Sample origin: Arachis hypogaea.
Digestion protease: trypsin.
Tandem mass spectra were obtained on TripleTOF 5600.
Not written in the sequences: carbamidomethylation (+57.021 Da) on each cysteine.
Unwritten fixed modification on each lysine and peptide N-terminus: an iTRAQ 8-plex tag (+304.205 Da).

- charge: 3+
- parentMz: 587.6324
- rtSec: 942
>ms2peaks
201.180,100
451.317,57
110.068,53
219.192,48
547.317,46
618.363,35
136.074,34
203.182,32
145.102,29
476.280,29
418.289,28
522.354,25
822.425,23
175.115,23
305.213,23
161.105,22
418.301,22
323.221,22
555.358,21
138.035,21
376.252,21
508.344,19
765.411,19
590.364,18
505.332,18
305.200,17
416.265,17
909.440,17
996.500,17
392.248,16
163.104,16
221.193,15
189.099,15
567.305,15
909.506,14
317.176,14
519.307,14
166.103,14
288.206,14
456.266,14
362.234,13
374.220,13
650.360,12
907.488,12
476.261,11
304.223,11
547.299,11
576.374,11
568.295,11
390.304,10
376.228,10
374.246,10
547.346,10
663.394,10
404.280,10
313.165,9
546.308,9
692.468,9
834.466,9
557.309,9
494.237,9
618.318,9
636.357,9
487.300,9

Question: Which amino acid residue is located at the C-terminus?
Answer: R, arginine.

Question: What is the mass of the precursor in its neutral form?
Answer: Evaluating 3 × (m/z − 1.00728) gives 1759.875 Da.

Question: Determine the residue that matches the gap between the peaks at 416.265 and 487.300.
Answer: The match is alanine (A): gap 71.035, residue mass 71.037.

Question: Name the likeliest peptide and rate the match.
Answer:
- GNAAFSSGDYAAAVR (0.99)

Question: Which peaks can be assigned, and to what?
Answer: 136.074: immonium Y, 305.213: intact tag, 317.176: y_6-NH3++, 362.234: b_1, 416.265: y_4, 476.280: b_2, 487.300: y_5, 547.317: b_3, 618.363: b_4, 650.360: y_6, 765.411: b_5, 822.425: y_8, 909.440: y_9, 996.500: b_8

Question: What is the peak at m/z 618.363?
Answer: Assignment for m/z 618.363: b_4, i.e. the first 4 residues (GNAA), charge 1+.

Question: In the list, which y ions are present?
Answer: y4, y5, y6, y8 and y9.

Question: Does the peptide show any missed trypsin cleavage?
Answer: No missed cleavages.

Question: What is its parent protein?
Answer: STI1 domain-containing protein (Ahy_A05g025844, A0A445D9P5), residues 9 to 23 (shared; other genes: 1).